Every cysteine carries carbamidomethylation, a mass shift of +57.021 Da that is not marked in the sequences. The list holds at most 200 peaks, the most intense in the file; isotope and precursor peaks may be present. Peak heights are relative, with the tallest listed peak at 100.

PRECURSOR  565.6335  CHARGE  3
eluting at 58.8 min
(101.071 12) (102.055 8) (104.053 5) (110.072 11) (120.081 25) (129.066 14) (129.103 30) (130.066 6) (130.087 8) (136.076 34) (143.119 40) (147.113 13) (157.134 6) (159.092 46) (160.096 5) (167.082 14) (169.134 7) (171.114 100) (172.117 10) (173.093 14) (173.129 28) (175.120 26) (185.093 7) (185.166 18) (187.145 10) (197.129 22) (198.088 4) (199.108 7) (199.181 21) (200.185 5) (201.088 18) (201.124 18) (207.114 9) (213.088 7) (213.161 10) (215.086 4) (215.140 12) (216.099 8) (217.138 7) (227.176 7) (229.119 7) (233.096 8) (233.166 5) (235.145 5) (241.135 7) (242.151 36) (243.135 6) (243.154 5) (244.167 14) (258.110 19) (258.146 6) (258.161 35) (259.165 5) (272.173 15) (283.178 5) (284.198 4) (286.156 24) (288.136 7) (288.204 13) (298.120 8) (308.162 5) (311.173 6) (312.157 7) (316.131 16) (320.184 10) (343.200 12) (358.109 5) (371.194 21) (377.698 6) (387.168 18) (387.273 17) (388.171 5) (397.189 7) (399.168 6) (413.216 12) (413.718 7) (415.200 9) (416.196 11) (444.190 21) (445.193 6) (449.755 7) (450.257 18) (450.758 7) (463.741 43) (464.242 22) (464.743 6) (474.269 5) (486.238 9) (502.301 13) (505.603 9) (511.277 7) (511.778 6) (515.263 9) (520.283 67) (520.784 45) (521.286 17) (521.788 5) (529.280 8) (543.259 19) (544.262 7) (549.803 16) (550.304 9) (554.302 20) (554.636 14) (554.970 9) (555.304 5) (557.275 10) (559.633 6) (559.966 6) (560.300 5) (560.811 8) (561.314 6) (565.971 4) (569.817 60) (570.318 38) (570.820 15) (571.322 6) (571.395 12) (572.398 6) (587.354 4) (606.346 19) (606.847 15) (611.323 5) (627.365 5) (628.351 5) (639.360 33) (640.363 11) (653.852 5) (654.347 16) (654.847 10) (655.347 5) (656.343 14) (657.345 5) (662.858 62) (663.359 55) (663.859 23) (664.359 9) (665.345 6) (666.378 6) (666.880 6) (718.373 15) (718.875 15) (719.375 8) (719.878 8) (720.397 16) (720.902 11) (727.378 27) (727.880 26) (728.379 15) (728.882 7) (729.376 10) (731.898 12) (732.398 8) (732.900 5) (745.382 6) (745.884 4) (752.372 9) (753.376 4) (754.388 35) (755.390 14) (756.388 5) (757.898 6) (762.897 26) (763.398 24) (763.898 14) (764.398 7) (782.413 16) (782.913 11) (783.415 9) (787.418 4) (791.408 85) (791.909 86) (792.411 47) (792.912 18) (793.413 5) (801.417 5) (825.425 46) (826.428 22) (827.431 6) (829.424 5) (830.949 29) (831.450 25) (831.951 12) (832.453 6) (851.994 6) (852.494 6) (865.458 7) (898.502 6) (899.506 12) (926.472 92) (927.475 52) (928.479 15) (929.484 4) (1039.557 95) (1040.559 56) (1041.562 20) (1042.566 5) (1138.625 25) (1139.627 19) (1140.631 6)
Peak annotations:
101.071 internal GA-CO
102.055 imm(E)
110.072 imm(H)
129.066 internal GA
143.119 a2
159.092 imm(W)
160.096 imm(W) isotope
171.114 b2
172.117 b2 isotope
173.093 internal TA
175.120 y1
185.166 internal VL-CO
187.145 internal LT-CO
197.129 internal LT-H2O
201.088 internal AE
213.161 internal VL
215.140 internal LT
242.151 b3
243.154 b3 isotope
258.110 internal GAE
258.161 internal WV-CO
259.165 internal WV-CO isotope
286.156 internal WV
288.136 internal EW-CO
288.204 y2
298.120 internal EW-H2O
316.131 internal EW
320.184 y5++
343.200 a4
371.194 b4
377.698 y6++
387.168 internal AEW
387.273 y3
388.171 internal AEW isotope
397.189 internal EWV-H2O
413.216 y7++
413.718 y7++ isotope
415.200 internal EWV
444.190 internal GAEW
445.193 internal GAEW isotope
463.741 y8++
464.242 y8++ isotope
464.743 y8++ 2nd isotope
486.238 internal AEWV
502.301 y4
511.277 y9-H2O++
511.778 y9-H2O++ isotope
520.283 y9++
520.784 y9++ isotope
521.286 y9++ 2nd isotope
521.788 y9++ 3rd isotope
529.280 a5
557.275 b5
559.633 prec-H2O+++
559.966 prec-H2O+++ isotope
560.300 prec-H2O+++ 2nd isotope
560.811 y10-H2O++
561.314 y10-H2O++ isotope
569.817 y10++
570.318 y10++ isotope
570.820 y10++ 2nd isotope
571.322 y10++ 3rd isotope
628.351 a6
639.360 y5
640.363 y5 isotope
653.852 y11-H2O++
654.347 y11-NH3++
654.847 y11-NH3++ isotope
655.347 y11-NH3++ 2nd isotope
656.343 b6
657.345 b6 isotope
662.858 y11++
663.359 y11++ isotope
663.859 y11++ 2nd isotope
664.359 y11++ 3rd isotope
718.373 y12-H2O++
718.875 y12-H2O++ isotope
719.375 y12-H2O++ 2nd isotope
719.878 y12-H2O++ 3rd isotope
727.378 y12++
727.880 y12++ isotope
728.379 y12++ 2nd isotope
728.882 y12++ 3rd isotope
754.388 y6
755.390 y6 isotope
756.388 y6 2nd isotope
762.897 y13++
763.398 y13++ isotope
763.898 y13++ 2nd isotope
764.398 y13++ 3rd isotope
791.408 y14++
791.909 y14++ isotope
792.411 y14++ 2nd isotope
792.912 y14++ 3rd isotope
825.425 y7
826.428 y7 isotope
827.431 y7 2nd isotope
926.472 y8
927.475 y8 isotope
928.479 y8 2nd isotope
929.484 y8 3rd isotope
1039.557 y9
1040.559 y9 isotope
1041.562 y9 2nd isotope
1042.566 y9 3rd isotope
1138.625 y10
1139.627 y10 isotope
1140.631 y10 2nd isotope
Proposed peptide: LGAEWVLTADHDVIR (prob. 99%)
Modifications: none | Precursor error: -0.1 ppm | Explained intensity: 72% | Bonds covered: 14 of 14 | Order not shown by the fragments: none

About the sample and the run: Experimental condition: organism: mouse cecal microbiota; treatment: 100% U-13C glucose labelling; medium: deoxygenated M9 medium with 0.3 g/L sodium thioglycolate; setting: anaerobic incubation. The protease here was trypsin. Mass spectrometer: Orbitrap Fusion Lumos. Fragmentation method: HCD.